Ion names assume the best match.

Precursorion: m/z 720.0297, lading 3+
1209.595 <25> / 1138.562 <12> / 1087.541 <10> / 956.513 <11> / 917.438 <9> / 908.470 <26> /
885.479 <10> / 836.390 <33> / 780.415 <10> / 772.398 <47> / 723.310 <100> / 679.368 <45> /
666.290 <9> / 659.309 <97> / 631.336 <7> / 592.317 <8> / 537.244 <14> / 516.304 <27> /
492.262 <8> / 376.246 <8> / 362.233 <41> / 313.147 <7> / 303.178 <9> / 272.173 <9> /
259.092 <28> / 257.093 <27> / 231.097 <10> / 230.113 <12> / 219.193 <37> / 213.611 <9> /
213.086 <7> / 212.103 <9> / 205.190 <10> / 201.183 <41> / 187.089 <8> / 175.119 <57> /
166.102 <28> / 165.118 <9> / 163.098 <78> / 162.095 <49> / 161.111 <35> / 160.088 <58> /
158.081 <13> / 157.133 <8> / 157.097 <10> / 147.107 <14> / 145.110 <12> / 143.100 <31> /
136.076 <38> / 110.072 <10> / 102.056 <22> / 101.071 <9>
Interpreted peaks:
y1	175.119
y2	303.178
y4	537.244
y5	666.290
y6	723.310
y7	836.390
b1	362.233
b3	516.304
b4	679.368
b5	780.415
b6	908.470
b8	1138.562
b9	1209.595
y6-CH4SO	659.309
y7-CH4SO	772.398
y8-CH4SO	885.479
y9-CH4SO	956.513
Q immonium	101.071
E immonium	102.056
Y immonium	136.076
Ranking: {"(+304.21)-GPGYTQTEAILGESM(+15.99)QR": "secure"}
Chemical formula: C84[13C]7H148N25[15N]O32S
Calculated mass: 2157.0679 Da
Mass error: -0.3 ppm
Explained intensity: 51%
Neutral mass: 2157.067 Da

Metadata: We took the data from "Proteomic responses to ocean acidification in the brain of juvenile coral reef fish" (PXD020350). Sample organism: Acanthochromis polyacanthus. Recorded for this sample: material: whole brain; time: juvenile, 5 weeks old; extract: protein, tryptic peptides, SCX fractionated; mixed channels: control and elevated CO2 (short-term, long-term, inter-generational) for sensitive and tolerant parental phenotypes. Protein digestion was performed with trypsin. The mass spectrometer used for acquisition was Q Exactive HF.